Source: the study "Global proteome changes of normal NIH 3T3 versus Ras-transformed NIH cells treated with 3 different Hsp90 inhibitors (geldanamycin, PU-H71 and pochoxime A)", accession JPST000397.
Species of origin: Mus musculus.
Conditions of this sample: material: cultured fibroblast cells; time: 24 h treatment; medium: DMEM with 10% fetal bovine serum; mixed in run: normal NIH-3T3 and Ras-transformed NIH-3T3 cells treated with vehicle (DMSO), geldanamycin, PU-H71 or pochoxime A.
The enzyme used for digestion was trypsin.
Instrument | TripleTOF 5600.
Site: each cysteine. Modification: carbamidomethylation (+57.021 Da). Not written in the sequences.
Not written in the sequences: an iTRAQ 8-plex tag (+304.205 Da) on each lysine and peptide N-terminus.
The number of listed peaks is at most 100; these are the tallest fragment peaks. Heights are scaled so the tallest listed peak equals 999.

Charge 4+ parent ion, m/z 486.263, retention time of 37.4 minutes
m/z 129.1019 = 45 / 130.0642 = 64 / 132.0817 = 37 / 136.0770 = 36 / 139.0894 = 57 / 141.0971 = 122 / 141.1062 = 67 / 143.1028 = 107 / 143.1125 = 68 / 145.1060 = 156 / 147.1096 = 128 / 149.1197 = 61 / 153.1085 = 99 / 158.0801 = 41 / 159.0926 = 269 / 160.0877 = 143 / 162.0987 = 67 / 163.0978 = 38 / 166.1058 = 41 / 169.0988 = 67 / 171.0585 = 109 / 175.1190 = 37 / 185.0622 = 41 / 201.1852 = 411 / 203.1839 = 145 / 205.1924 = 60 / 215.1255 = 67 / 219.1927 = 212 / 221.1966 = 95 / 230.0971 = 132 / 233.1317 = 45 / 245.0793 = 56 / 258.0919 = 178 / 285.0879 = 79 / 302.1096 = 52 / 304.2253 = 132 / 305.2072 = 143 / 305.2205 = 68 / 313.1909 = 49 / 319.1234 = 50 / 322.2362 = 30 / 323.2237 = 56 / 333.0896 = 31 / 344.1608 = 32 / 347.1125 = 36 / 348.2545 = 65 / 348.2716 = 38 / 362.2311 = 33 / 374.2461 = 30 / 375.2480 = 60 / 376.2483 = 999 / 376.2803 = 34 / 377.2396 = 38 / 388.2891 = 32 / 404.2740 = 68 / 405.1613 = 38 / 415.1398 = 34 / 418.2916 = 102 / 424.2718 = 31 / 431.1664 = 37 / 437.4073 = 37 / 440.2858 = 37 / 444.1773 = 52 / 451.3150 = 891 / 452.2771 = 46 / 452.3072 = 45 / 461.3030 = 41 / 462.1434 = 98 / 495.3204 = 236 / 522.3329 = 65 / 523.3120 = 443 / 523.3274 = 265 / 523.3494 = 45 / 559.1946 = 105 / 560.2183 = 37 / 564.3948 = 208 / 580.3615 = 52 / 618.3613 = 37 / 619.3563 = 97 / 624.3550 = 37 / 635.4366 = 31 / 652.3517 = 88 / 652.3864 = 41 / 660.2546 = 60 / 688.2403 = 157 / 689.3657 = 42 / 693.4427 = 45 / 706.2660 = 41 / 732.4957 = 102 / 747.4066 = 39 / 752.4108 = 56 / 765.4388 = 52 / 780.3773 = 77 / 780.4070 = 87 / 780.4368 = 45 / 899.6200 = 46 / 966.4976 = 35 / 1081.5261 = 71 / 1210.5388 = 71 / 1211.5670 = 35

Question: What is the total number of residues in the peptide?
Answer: Length: 11 residues.

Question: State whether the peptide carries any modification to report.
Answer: No, none to report.

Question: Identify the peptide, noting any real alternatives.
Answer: AFPCWDEPAIK
Confidence in the match: 0.99

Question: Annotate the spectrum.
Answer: 376.2483: b_1; 451.3150: y_1; 523.3120: b_2; 159.0926: imm(W); 495.3204: a_2; 564.3948: y_2; 688.2403: internal PCWDE; 559.1946: internal PCWD; 732.4957: y_4; 462.1434: internal CWD; 780.4070: b_4; 1081.5261: b_6; 1210.5388: b_7; 348.2545: a_1; 966.4976: b_5; 635.4366: y_3